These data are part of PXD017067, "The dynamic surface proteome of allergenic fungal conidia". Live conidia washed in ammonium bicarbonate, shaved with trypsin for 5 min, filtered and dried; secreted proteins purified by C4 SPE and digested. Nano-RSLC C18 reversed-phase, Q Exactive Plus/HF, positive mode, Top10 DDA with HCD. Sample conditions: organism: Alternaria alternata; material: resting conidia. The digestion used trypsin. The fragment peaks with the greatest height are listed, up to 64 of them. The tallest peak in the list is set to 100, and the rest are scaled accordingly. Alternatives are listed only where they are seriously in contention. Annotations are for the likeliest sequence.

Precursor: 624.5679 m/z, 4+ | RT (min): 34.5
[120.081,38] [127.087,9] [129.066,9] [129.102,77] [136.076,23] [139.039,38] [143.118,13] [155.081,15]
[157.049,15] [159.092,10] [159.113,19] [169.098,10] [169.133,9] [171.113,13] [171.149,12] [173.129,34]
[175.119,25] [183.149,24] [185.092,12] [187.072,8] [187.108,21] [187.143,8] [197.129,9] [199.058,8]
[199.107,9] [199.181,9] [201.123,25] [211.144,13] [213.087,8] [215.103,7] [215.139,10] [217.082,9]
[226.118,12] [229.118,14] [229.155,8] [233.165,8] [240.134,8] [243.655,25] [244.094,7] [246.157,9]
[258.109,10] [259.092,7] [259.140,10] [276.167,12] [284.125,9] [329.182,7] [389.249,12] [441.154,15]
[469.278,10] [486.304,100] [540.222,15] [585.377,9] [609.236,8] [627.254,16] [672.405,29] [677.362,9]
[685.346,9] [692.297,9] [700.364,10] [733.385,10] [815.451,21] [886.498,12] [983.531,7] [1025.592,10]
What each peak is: y1 +R = 175.119, y2 +T = 276.167, y3 +I = 389.249, y4 +P = 486.304, y4++ = 243.655, y5 +V = 585.377, y6 +S = 672.405, y8 +DV = 886.498, b4 = 441.154, b5 +V = 540.222, b6 +S = 627.254, b13++ = 692.297, y2-NH3 = 259.140, y4-NH3 = 469.278, b6-H2O = 609.236
Call: MGHDVSPSQSDKNILDVSVPITR, probability 0.99
PTMs: none
Formula: C105H175N31O37S
Monoisotopic mass: 2494.2486 Da
Explained intensity: 30%
Bond coverage: 11 of 22
Precursor neutral mass: 2494.242 Da
Order taken from the database: M1-D4, P7-N13, D16-V17